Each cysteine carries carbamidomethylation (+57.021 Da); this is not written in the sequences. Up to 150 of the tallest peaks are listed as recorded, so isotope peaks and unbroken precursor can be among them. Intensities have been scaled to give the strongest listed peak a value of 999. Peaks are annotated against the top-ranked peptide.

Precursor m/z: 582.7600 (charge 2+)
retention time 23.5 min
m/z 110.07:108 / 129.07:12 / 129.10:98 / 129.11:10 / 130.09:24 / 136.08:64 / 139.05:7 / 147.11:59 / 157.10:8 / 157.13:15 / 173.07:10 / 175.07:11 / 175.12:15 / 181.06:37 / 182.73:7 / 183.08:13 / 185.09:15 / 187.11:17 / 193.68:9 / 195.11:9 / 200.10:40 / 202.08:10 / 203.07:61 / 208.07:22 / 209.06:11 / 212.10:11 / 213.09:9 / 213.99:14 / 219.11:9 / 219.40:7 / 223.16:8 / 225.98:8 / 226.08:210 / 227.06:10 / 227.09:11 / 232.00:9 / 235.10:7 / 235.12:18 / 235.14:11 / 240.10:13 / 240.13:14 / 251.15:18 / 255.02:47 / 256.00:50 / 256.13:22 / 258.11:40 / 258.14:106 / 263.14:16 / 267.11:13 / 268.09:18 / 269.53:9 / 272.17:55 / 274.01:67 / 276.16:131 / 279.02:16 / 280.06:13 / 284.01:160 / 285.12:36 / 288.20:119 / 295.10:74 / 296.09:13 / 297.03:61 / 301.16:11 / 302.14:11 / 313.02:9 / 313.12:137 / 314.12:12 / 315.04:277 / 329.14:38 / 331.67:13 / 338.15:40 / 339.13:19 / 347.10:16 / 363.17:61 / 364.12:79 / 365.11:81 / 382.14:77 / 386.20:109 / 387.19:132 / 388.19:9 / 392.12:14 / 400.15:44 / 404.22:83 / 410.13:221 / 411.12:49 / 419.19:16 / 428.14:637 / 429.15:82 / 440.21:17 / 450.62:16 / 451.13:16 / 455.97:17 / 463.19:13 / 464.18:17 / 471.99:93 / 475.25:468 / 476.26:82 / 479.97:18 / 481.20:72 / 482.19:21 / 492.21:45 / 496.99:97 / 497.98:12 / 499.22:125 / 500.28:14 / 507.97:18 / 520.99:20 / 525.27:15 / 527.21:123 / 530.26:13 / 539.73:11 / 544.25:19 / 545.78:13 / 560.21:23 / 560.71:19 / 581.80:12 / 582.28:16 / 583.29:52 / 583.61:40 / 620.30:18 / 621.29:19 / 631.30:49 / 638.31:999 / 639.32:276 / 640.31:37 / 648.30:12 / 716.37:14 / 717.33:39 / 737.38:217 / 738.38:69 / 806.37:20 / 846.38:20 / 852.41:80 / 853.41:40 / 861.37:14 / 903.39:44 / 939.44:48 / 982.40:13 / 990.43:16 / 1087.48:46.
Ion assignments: 129.10 y1-H2O | 130.09 y1-NH3 | 136.08 Imm-Y | 147.11 y1 | 175.07 int(SD-CO) | 200.10 int(AQ) | 202.08 int(NS) | 203.07 int(SD) | 208.07 b2-H2O | 209.06 b2-NH3 | 226.08 b2 | 227.09 b2 13C | 235.14 int(VY-CO) | 240.10 int(QE-H2O) | 258.11 int(QE) | 258.14 y2-H2O | 263.14 int(VY) | 276.16 y2 | 285.12 a3 | 295.10 b3-H2O | 296.09 b3-NH3 | 302.14 int(SDV) | 313.12 b3 | 314.12 b3 13C | 329.14 int(AQE) | 363.17 int(YAQ) | 386.20 y3-H2O | 387.19 y3-NH3 | 388.19 y3-NH3 13C | 400.15 a4 | 404.22 y3 | 410.13 b4-H2O | 411.12 b4-NH3 | 428.14 b4 | 429.15 b4 13C | 475.25 y4 | 476.26 y4 13C | 492.21 int(YAQE) | 499.22 a5 | 527.21 b5 | 620.30 y5-H2O | 621.29 y5-NH3 | 638.31 y5 | 639.32 y5 13C | 737.38 y6 | 738.38 y6 13C | 852.41 y7 | 853.41 y7 13C | 939.44 y8
Ranking: {"(-17.03)-QNSDVYAQEK": "90%"}
PTMs: cyclisation to pyroglutamate on the N-terminus | Backbone bonds with an ion: 8 of 9 | Protein: Farnesyl pyrophosphate synthase (FDPS, P14324) | Species: Homo sapiens | Neutral mass: 1163.505 Da

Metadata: The sample derives from Homo sapiens. For these spectra the fragmentation method was HCD.